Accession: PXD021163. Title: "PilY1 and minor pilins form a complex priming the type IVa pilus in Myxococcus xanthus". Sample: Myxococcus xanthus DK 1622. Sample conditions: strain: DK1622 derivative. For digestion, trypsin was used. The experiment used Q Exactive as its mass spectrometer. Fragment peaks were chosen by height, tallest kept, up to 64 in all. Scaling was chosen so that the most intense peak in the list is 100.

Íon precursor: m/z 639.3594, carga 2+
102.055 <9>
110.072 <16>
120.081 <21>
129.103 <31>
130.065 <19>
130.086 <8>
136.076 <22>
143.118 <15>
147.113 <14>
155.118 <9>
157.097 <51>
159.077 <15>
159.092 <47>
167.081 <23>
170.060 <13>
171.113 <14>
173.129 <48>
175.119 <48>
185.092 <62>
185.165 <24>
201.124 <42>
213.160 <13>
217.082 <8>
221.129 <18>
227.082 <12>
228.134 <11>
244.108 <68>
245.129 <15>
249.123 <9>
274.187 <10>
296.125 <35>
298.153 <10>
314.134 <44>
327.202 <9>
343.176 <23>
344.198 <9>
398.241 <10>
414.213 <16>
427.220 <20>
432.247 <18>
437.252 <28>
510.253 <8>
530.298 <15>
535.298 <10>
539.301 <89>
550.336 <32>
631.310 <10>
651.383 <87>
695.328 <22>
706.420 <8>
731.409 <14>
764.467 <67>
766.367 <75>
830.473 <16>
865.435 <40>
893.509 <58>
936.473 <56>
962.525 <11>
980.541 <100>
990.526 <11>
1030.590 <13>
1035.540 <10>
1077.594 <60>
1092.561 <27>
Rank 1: LSPSELTIYVR
Match probability: 0.80
Also possible: LSPSELTLYVR (confidence 0.15)
Mass alone cannot separate the I and L versions.
What each peak is (top candidate):
m/z 980.541: y8
m/z 539.301: y9++
m/z 651.383: y5
m/z 764.467: y6
m/z 185.092: int SP
m/z 1077.594: y9
m/z 893.509: y7
m/z 157.097: int SP-CO
m/z 173.129: a2
m/z 175.119: y1
m/z 314.134: int PSE
m/z 201.124: b2
m/z 296.125: int PSE-H2O
m/z 550.336: y4
m/z 437.252: y3
m/z 167.081: int SP-H2O
m/z 136.076: Imm-Y
m/z 427.220: int PSEL
m/z 530.298: y9-H2O++
m/z 962.525: y8-H2O
m/z 274.187: y2
m/z 102.055: Imm-E
m/z 217.082: int SE
Probable second peptide in the scan: WGVAVAC(cam)AFAAR/2 at m/z 639.83, with b2 244.108, b3 343.176, b4 414.213, y5 535.298, y6 695.328, y7 766.367, y8 865.435, y9 936.473, y10 1035.540, y11 1092.561